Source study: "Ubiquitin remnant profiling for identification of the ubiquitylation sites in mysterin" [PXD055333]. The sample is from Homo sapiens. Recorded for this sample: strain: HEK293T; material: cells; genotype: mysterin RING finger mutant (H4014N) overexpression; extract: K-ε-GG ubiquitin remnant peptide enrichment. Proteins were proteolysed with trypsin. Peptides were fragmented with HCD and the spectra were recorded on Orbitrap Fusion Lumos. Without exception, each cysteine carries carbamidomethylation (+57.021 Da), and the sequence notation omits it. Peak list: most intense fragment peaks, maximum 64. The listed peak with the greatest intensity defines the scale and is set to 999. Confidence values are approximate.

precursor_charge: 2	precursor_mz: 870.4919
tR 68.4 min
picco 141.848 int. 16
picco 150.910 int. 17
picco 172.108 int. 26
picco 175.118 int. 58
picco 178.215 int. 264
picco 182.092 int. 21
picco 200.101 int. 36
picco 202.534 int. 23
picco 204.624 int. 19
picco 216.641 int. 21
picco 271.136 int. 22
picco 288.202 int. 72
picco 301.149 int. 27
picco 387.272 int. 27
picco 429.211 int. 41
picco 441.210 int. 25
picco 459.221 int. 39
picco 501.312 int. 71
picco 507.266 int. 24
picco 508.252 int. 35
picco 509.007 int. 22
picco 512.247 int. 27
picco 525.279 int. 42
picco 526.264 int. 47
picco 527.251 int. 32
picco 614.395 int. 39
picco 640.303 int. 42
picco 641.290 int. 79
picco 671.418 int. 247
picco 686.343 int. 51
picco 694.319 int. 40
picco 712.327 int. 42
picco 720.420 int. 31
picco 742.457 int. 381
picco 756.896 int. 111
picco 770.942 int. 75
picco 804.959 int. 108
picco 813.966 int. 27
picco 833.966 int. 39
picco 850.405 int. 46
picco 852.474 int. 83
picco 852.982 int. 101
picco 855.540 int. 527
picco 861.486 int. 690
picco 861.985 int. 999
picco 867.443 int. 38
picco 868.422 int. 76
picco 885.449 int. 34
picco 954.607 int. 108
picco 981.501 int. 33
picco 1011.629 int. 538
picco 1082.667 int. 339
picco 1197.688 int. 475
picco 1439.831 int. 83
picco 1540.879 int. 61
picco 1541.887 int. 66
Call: QATK[GG]DAGVIAGLNVLR
Estimated confidence: 0.99
PTMs: a diglycine remnant of ubiquitin on K4
Formula: C74H130N24O24
Theoretical neutral mass: 1738.9690 Da
Intensity explained: 82%
Backbone bonds with an ion: 14 of 15
Neutral mass: 1738.969 Da
Peak identities: 861.985 (parent-NH3++) | 861.486 (parent-H2O++) | 1011.629 (y10) | 855.540 (y8) | 1197.688 (y12) | 742.457 (y7) | 1082.667 (y11) | 671.418 (y6) | 954.607 (y9) | 1439.831 (y13) | 641.290 (b5-NH3) | 868.422 (b8-NH3) | 770.942 (y14++) | 288.202 (y2) | 501.312 (y4) | 1541.887 (y14 iso1) | 1540.879 (y14) | 175.118 (y1) | 526.264 (b4-NH3) | 640.303 (b5-H2O) | 712.327 (b6-NH3) | 525.279 (b4-H2O) | 429.211 (K[GG]DA internal) | 459.221 (TK[GG]D internal) | 614.395 (y5) | 200.101 (b2) | 885.449 (b8) | 981.501 (b9-NH3) | 720.420 (y13++) | 387.272 (y3) | 301.149 (b3) | 172.108 (a2) | 441.210 (TK[GG]D-H2O internal) | 182.092 (b2-H2O)